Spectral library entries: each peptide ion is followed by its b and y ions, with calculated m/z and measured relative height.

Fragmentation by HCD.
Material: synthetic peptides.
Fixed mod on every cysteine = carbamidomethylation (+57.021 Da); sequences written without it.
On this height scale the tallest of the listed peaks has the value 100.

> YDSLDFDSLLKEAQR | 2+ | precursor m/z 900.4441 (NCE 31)
<peaks>
  [175.119, 25%] y1
  [279.098, 66%] b2
  [303.178, 10%] y2
  [366.130, 77%] b3
  [374.215, 51%] y3
  [472.780, 15%] y8^2+
  [479.214, 5%] b4
  [503.257, 67%] y4
  [530.293, 7%] y9^2+
  [594.241, 26%] b5
  [603.828, 46%] y10^2+
  [631.352, 77%] y5
  [661.341, 34%] y11^2+
  [717.883, 28%] y12^2+
  [741.309, 10%] b6
  [744.436, 82%] y6
  [761.399, 100%] y13^2+
  [818.912, 23%] y14^2+
  [856.336, 15%] b7
  [857.520, 33%] y7
  [943.368, 5%] b8
  [944.552, 100%] y8
  [1056.452, 5%] b9
  [1059.579, 89%] y9
  [1206.648, 79%] y10
  [1321.675, 90%] y11
  [1426.674, 5%] b12
  [1434.759, 10%] y12
  [1521.791, 13%] y13
  [1636.818, 5%] y14
</peaks>

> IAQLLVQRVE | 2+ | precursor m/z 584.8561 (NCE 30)
<peaks>
  [148.060, 8%] y1
  [185.128, 27%] b2
  [247.129, 6%] y2
  [313.187, 89%] b3
  [315.682, 3%] y5^2+
  [372.224, 2%] y6^2+
  [403.230, 23%] y3
  [426.271, 33%] b4
  [428.766, 1%] y7^2+
  [461.795, 9%] b8^2+
  [492.795, 6%] y8^2+
  [528.314, 2%] y9^2+
  [531.289, 56%] y4
  [539.355, 10%] b5
  [630.357, 99%] y5
  [638.424, 3%] b6
  [743.441, 100%] y6
  [856.525, 69%] y7
  [922.583, 6%] b8
  [984.584, 24%] y8
  [1021.652, 1%] b9
  [1055.621, 18%] y9
</peaks>

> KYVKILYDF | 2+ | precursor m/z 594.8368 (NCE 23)
<peaks>
  [166.086, 17%] y1
  [281.113, 31%] y2
  [292.166, 8%] b2
  [391.234, 11%] b3
  [444.177, 15%] y3
  [454.784, 10%] b7^2+
  [512.297, 100%] b8^2+
  [519.329, 8%] b4
  [557.261, 11%] y4
  [632.413, 17%] b5
  [670.345, 5%] y5
  [745.497, 21%] b6
  [798.440, 14%] y6
  [897.508, 38%] y7
  [908.560, 26%] b7
  [1023.587, 16%] b8
  [1060.571, 75%] y8
</peaks>

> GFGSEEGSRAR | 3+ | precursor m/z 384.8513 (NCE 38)
<peaks>
  [175.119, 25%] y1
  [205.097, 13%] b2
  [245.148, 2%] y4^2+
  [246.156, 16%] y2
  [273.659, 41%] y5^2+
  [338.180, 30%] y6^2+
  [402.702, 13%] y7^2+
  [446.218, 23%] y8^2+
  [474.728, 100%] y9^2+
  [546.311, 10%] y5
  [675.353, 5%] y6
</peaks>

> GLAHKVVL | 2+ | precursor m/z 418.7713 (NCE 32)
<peaks>
  [132.102, 100%] y1
  [171.113, 59%] b2
  [231.170, 23%] y2
  [242.150, 24%] b3
  [254.156, 8%] b5^2+
  [298.200, 27%] y5^2+
  [303.690, 18%] b6^2+
  [330.239, 1%] y3
  [333.719, 33%] y6^2+
  [353.224, 16%] b7^2+
  [379.209, 29%] b4
  [390.261, 5%] y7^2+
  [458.334, 28%] y4
  [507.304, 49%] b5
  [595.393, 21%] y5
  [606.372, 87%] b6
  [666.430, 17%] y6
  [705.441, 17%] b7
</peaks>

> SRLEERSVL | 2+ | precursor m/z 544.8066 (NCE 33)
<peaks>
  [132.102, 29%] y1
  [231.170, 8%] y2
  [244.140, 29%] b2
  [357.224, 5%] b3
  [386.209, 50%] b6^2+
  [429.725, 42%] b7^2+
  [474.303, 31%] y4
  [479.259, 40%] b8^2+
  [486.267, 61%] b4
  [501.291, 9%] y8^2+
  [603.346, 74%] y5
  [615.310, 37%] b5
  [732.389, 47%] y6
  [845.473, 100%] y7
</peaks>

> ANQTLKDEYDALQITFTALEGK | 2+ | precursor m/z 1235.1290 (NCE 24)
<peaks>
  [204.134, 34%] y2
  [333.177, 54%] y3
  [415.194, 26%] b4
  [446.261, 43%] y4
  [528.278, 60%] b5
  [618.346, 48%] y6
  [765.414, 51%] y7
  [771.400, 30%] b7
  [866.462, 100%] y8
  [900.442, 45%] b8
  [1063.505, 35%] b9
  [1107.604, 48%] y10
  [1178.532, 71%] b10
  [1291.726, 74%] y12
  [1362.654, 28%] b12
  [1406.753, 42%] y13
  [1569.816, 44%] y14
  [1603.796, 75%] b14
  [1704.844, 35%] b15
  [1813.885, 36%] y16
  [1851.912, 36%] b16
</peaks>

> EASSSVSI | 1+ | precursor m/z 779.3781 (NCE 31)
<peaks>
  [132.102, 7%] y1
  [201.087, 67%] b2
  [219.134, 100%] y2
  [288.119, 96%] b3
  [318.202, 20%] y3
  [375.151, 33%] b4
  [462.183, 58%] b5
  [561.251, 33%] b6
  [648.284, 11%] b7
</peaks>

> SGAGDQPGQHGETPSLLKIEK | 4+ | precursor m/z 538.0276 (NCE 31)
<peaks>
  [145.061, 61%] b2
  [147.113, 9%] y1
  [216.098, 16%] b3
  [273.119, 4%] b4
  [276.155, 6%] y2
  [315.713, 1%] y5^2+
  [388.146, 4%] b5
  [389.239, 10%] y3
  [451.258, 2%] y12^3+
  [464.297, 22%] y8^2+
  [512.951, 2%] y14^3+
  [514.821, 6%] y9^2+
  [516.205, 2%] b6
  [517.334, 11%] y4
  [545.302, 39%] y15^3+
  [587.988, 1%] y16^3+
  [607.853, 4%] y11^2+
  [626.330, 2%] y17^3+
  [630.419, 13%] y5
  [645.337, 10%] y18^3+
  [669.016, 3%] y19^3+
  [676.383, 11%] y12^2+
  [743.503, 8%] y6
  [768.923, 10%] y14^2+
  [817.449, 100%] y15^2+
  [830.535, 9%] y7
  [927.587, 19%] y8
  [938.992, 2%] y17^2+
  [967.503, 4%] y18^2+
  [1028.635, 4%] y9
  [1214.699, 4%] y11
  [1351.758, 1%] y12
</peaks>

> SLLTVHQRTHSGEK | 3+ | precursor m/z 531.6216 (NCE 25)
<peaks>
  [147.113, 2%] y1
  [201.123, 24%] b2
  [314.207, 4%] b3
  [415.255, 2%] b4
  [471.741, 3%] y8^2+
  [540.271, 11%] y9^2+
  [589.805, 11%] y10^2+
  [640.329, 49%] y11^2+
  [696.871, 100%] y12^2+
  [723.876, 4%] b13^2+
  [753.413, 1%] y13^2+
</peaks>

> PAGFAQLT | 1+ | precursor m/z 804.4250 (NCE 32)
<peaks>
  [120.066, 5%] y1
  [169.097, 23%] b2
  [226.119, 59%] b3
  [233.150, 5%] y2
  [361.208, 7%] y3
  [373.187, 78%] b4
  [432.245, 3%] y4
  [444.224, 75%] b5
  [572.283, 100%] b6
  [685.367, 43%] b7
  [707.372, 1%] y7
</peaks>

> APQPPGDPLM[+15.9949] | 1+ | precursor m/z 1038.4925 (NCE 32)
<peaks>
  [166.053, 5%] y1
  [169.097, 2%] b2
  [297.156, 3%] b3
  [376.190, 21%] y3
  [394.208, 9%] b4
  [548.283, 2%] b6
  [645.291, 12%] y6
  [663.310, 28%] b7
  [742.344, 100%] y7
  [873.446, 6%] b9
</peaks>

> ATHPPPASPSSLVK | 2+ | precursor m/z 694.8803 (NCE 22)
<peaks>
  [147.113, 4%] y1
  [246.181, 2%] y2
  [310.151, 100%] b3
  [407.204, 7%] b4
  [443.256, 1%] y9^2+
  [491.782, 3%] y10^2+
  [504.257, 1%] b5
  [540.308, 72%] y11^2+
  [572.293, 3%] b12^2+
  [608.838, 45%] y12^2+
  [621.828, 3%] b13^2+
  [630.382, 2%] y6
  [672.346, 3%] b7
  [717.414, 1%] y7
  [885.504, 3%] y9
  [982.557, 17%] y10
  [1079.609, 93%] y11
  [1143.579, 3%] b12
  [1242.648, 4%] b13
</peaks>

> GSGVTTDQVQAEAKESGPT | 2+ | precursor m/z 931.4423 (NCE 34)
<peaks>
  [120.066, 1%] y1
  [145.061, 5%] b2
  [202.082, 18%] b3
  [217.118, 100%] y2
  [274.140, 20%] y3
  [301.151, 28%] b4
  [361.172, 12%] y4
  [402.198, 37%] b5
  [490.214, 8%] y5
  [503.246, 8%] b6
  [618.309, 76%] y6
  [689.346, 64%] y7
  [746.332, 12%] b8
  [781.371, 2%] y15^2+
  [818.389, 33%] y8
  [845.400, 8%] b9
  [889.426, 44%] y9
  [973.458, 3%] b10
  [1017.485, 29%] y10
  [1044.496, 2%] b11
  [1116.553, 23%] y11
  [1244.612, 10%] y12
  [1359.639, 11%] y13
  [1460.686, 10%] y14
  [1501.713, 3%] b15
  [1561.734, 9%] y15
  [1588.745, 2%] b16
  [1645.766, 2%] b17
</peaks>